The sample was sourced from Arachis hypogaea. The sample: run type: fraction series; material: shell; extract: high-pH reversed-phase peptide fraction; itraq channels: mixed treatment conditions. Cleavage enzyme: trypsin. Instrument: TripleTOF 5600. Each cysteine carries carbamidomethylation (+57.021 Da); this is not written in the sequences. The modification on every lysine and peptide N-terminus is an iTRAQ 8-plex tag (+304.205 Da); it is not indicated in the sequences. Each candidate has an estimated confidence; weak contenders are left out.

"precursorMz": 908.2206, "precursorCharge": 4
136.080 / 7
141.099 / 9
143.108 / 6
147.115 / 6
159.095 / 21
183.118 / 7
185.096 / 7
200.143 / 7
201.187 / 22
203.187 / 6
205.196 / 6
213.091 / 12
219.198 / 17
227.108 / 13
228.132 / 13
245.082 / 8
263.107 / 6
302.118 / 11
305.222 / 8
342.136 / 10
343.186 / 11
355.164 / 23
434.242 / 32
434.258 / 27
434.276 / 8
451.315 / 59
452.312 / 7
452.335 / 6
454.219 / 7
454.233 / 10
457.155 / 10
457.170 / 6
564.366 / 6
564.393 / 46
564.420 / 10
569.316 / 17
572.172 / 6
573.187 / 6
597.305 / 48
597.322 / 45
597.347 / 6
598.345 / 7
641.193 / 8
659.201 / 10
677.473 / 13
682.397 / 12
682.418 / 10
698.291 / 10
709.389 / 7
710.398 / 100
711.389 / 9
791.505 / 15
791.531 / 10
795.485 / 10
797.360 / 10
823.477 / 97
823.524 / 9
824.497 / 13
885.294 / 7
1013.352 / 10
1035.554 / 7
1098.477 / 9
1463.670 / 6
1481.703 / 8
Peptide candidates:
#1 EYLIPDEDDSPEQVEDVWDFLNLIK (0.90)
Mods: only the fixed ones
Elemental formula: C151[13C]14H249N35[15N]2O54
Theoretical neutral mass: 3628.8286 Da
Matched intensity: 49%
Source protein: Glucose-6-phosphate 1-dehydrogenase (Ahy_B02g057888, A0A445AD74)
Species: Arachis hypogaea
Annotated peaks:
136.080 / 7 unassigned
141.099 / 9 unassigned
143.108 / 6 unassigned
147.115 / 6 unassigned
159.095 / 21 unassigned
183.118 / 7 unassigned
185.096 / 7 unassigned
200.143 / 7 unassigned
201.187 / 22 unassigned
203.187 / 6 unassigned
205.196 / 6 unassigned
213.091 / 12 unassigned
219.198 / 17 unassigned
227.108 / 13 unassigned
228.132 / 13 internal QV
245.082 / 8 unassigned
263.107 / 6 unassigned
302.118 / 11 unassigned
305.222 / 8 unassigned
342.136 / 10 unassigned
343.186 / 11 unassigned
355.164 / 23 unassigned
434.242 / 32 unassigned
434.258 / 27 b_1
434.276 / 8 unassigned
451.315 / 59 y_1
452.312 / 7 unassigned
452.335 / 6 unassigned
454.219 / 7 unassigned
454.233 / 10 unassigned
457.155 / 10 internal PDED
457.170 / 6 unassigned
564.366 / 6 unassigned
564.393 / 46 y_2
564.420 / 10 unassigned
569.316 / 17 a_2
572.172 / 6 unassigned
573.187 / 6 unassigned
597.305 / 48 unassigned
597.322 / 45 b_2
597.347 / 6 unassigned
598.345 / 7 unassigned
641.193 / 8 unassigned
659.201 / 10 unassigned
677.473 / 13 y_3
682.397 / 12 unassigned
682.418 / 10 a_3
698.291 / 10 internal PEQVED
709.389 / 7 unassigned
710.398 / 100 b_3
711.389 / 9 unassigned
791.505 / 15 unassigned
791.531 / 10 y_4
795.485 / 10 a_4
797.360 / 10 unassigned
823.477 / 97 b_4
823.524 / 9 unassigned
824.497 / 13 unassigned
885.294 / 7 unassigned
1013.352 / 10 unassigned
1035.554 / 7 b_6
1098.477 / 9 unassigned
1463.670 / 6 b_10-H2O
1481.703 / 8 b_10